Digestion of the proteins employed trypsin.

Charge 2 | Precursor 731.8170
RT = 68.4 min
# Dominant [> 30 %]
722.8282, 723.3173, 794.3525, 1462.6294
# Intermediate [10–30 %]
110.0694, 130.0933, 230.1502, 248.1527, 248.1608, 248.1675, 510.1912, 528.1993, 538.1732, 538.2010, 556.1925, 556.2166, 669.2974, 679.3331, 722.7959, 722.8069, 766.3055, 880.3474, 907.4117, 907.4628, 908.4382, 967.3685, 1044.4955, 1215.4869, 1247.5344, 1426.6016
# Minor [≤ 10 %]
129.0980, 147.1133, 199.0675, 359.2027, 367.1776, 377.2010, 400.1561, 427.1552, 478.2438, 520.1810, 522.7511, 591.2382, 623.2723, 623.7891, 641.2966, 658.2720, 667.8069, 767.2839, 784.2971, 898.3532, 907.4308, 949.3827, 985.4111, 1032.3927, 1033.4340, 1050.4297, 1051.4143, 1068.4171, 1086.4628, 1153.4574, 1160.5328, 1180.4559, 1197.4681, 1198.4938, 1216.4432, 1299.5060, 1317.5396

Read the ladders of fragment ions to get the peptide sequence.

The precursor at m/z 731.8170 with charge 2+ has a neutral mass of 1461.619 Da.

y series | from C-terminus | start H2O + H+ (19.018):
y1 147.1133: +128.0955 = K
y2 248.1608: +101.0475 = T
y3 377.2010: +129.0402 = E
y4 478.2438: +101.0428 = T
y6 679.3331: +201.0893 = a gap that fits N + S (order open)
y7 794.3525: +115.0194 = D
y8 907.4308: +113.0783 = L/I
y9 1044.4955: +137.0647 = H
The gap from the last y ion to the whole peptide (MH+) is 418.13, which corresponds to a gap (residues unknown)

b-ion series, N-terminus onward, starting at 1.007 (a proton):
b? 556.1925: +555.1852 = a gap (residues unknown)
b? 784.2971: +228.1046 = a gap that fits D + L/I, or E + V, or M + P, or N + N (order open)
b? 898.3532: +114.0561 = N
b? 1215.4869: +317.1337 = a gap that fits M + W (order open)
The whole peptide (MH+ - H2O) lies 229.13 above the last b ion, matching a gap that fits K + T (order open)

From b 898.3532, y 478.2438 and the neutral mass: 87.04 = S

From these steps alone: [418.13]HLDNSTETK. Read L as L or I.

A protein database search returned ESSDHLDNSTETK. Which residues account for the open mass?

The gap of 418.13 is ESSD, calculated 418.134.
Peptide mass: 1461.622 Da (calculated).

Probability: 0.99
Labelled peaks: 110.0694 -> imm. H; 147.1133 -> y1+; 199.0675 -> b2-H2O+; 230.1502 -> y2-H2O+; 248.1608 -> y2+; 377.2010 -> y3+; 427.1552 -> internal SSDH; 478.2438 -> y4+; 522.7511 -> y9++; 556.1925 -> b5+; 623.7891 -> y11++; 679.3331 -> y6+; 722.8069 -> prec-H2O++; 723.3173 -> prec-NH3++; 766.3055 -> b7-H2O+; 784.2971 -> b7+; 794.3525 -> y7+; 880.3474 -> b8-H2O+; 898.3532 -> b8+; 907.4308 -> y8+; 967.3685 -> b9-H2O+; 1044.4955 -> y9+; 1068.4171 -> b10-H2O+; 1197.4681 -> b11-H2O+; 1215.4869 -> b11+; 1299.5060 -> b12-NH3+; 1462.6294 -> prec+